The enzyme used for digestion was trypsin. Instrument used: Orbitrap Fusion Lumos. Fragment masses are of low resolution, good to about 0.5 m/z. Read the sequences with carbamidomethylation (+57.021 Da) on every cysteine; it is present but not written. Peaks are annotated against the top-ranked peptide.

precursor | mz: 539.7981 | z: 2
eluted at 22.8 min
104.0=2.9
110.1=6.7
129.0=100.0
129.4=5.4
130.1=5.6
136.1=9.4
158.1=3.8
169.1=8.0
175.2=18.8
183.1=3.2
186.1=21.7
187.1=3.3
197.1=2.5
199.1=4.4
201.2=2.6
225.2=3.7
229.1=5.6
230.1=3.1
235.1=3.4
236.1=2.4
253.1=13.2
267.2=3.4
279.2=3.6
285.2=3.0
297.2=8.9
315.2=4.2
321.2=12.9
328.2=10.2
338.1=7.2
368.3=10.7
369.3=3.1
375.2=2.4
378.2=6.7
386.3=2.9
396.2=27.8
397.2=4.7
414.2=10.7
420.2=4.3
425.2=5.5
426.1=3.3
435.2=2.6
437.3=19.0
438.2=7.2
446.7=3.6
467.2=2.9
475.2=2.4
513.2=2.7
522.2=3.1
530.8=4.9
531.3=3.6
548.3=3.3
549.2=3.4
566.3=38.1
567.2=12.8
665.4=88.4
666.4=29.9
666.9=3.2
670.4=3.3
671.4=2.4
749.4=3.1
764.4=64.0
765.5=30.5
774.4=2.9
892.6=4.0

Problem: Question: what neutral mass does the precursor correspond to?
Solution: (m/z − 1.00728) × 2 = 1077.582 Da.

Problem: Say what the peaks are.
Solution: 175.2 y1 +R, 338.1 y2 +Y, 437.3 y3 +V, 566.3 y4 +E, 665.4 y5 +V, 764.4 y6 +V, 892.6 y7 +K, 446.7 y7++, 315.2 b3 +EGK, 414.2 b4 +V, 513.2 b5 +V, 158.1 y1-NH3, 321.2 y2-NH3, 420.2 y3-NH3, 548.3 y4-H2O, 549.2 y4-NH3, 169.1 b2-H2O, 297.2 b3-H2O, 396.2 b4-H2O, 386.3 a4, 136.1 imm(Y), 438.2 y3 isotope, 567.2 y4 isotope, 666.4 y5 isotope, 765.5 y6 isotope

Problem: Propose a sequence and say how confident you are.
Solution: EGKVVEVYR - 0.99

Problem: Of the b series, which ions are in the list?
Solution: b3, b4 and b5.

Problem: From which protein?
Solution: Uncharacterized protein (CHLRE_01g040000v5, A8HMG7), residues 66 to 74.

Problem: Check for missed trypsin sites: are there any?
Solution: 1 missed, following K3.

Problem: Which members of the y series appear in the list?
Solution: y1, y2, y3, y4, y5, y6 and y7.